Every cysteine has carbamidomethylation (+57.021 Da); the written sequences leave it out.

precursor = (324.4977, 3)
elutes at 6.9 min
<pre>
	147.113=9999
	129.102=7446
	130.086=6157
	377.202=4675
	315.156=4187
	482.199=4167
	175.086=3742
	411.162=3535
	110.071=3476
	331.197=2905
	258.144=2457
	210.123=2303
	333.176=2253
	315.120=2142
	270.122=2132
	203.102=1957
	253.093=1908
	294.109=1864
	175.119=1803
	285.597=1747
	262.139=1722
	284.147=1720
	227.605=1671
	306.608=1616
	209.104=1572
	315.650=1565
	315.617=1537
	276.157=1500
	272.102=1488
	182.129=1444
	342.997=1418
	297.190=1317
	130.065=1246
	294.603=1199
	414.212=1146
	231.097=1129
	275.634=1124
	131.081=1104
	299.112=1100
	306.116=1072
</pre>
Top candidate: SAHDALTEK
Confidence in the match: secure
Modifications: none
Elemental formula: C40H66N12O16
Calculated monoisotopic mass: 970.4720 Da
Precursor error: -0.7 ppm
Bond coverage: 5 of 8
Observed mass: 970.471 Da
Interpreted peaks: 147.113 is y1, 276.157 is y2, 377.202 is y3, 411.162 is b4, 482.199 is b5, 129.102 is y1-H2O, 130.086 is y1-NH3, 258.144 is y2-H2O, 131.081 is a2, 110.071 is immonium H

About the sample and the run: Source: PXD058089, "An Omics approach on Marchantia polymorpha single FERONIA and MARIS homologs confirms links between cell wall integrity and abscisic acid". In terms of species, the sample is from Marchantia polymorpha. Conditions of this sample: run type: fraction series; material: thallus with rhizoids; pooled conditions: Tak-1, Tak-2, Mpfer-1, Mpmri-1; extract: strong cation exchange fractionation; fraction: SCX fraction 7. Digested with trypsin. Fragmentation: HCD; instrument: Q Exactive Plus.